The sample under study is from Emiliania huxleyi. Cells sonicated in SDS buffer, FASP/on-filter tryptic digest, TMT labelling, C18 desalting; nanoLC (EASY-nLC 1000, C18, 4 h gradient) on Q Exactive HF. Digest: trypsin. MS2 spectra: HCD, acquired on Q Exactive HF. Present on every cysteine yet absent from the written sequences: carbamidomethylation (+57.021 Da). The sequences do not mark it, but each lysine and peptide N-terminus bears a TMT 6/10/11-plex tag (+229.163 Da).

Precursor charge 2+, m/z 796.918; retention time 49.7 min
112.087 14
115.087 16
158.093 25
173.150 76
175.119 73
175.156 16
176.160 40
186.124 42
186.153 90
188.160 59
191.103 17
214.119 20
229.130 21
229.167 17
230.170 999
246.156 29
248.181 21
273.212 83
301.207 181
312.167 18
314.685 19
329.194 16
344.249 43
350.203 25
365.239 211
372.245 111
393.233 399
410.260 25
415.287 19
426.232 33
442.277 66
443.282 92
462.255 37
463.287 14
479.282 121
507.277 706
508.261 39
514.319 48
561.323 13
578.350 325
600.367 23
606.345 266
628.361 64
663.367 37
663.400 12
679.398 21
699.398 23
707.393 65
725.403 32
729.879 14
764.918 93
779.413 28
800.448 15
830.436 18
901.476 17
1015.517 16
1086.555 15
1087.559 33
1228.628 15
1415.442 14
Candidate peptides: {"AAAANATSAELM(ox)AR": "99%"}
Elemental formula: C62[13C]4H114N19[15N]O23S; Intensity explained: 43%; Backbone bonds with an ion: 10 of 13; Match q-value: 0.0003; Measured neutral mass: 1591.821 Da; Residues whose order the peaks leave open: S8-E10, L11-M12
Explained peaks:
m/z 175.119: y1
m/z 246.156: y2
m/z 301.207: b1
m/z 372.245: b2
m/z 443.282: b3
m/z 514.319: b4
m/z 628.361: b5
m/z 699.398: b6
m/z 800.448: b7
m/z 1087.559: b10
m/z 158.093: y1-NH3
m/z 229.130: y2-NH3
m/z 329.194: y3-CH4SO
m/z 442.277: y4-CH4SO
m/z 830.436: y8-CH4SO
m/z 901.476: y9-CH4SO
m/z 1015.517: y10-CH4SO
m/z 1086.555: y11-CH4SO
m/z 1228.628: y13-CH4SO
m/z 273.212: a1
m/z 344.249: a2
m/z 415.287: a3
m/z 600.367: a5
m/z 764.918: p-CH4SO²⁺
m/z 112.087: immonium R-NH3
m/z 230.170: tag ion